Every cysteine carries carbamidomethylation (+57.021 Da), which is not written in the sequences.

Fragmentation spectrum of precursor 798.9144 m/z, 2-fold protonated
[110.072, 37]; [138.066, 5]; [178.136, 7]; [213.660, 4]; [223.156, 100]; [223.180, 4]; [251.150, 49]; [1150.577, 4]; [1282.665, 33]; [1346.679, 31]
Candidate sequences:
1. HIPVFVSETM[Oxidation]VGHK (confidence 0.60)
Precursor neutral mass: 1595.814 Da
Interpreted peaks:
110.07	immonium H
223.16	a2
251.15	b2
1150.58	y10
1346.68	y12

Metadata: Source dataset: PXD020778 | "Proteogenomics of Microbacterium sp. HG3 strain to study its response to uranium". The biological source of the sample is Microbacterium sp. Sample details: strain: HG3. The protein sample was treated with trypsin for digestion. Which instrument? Q Exactive HF.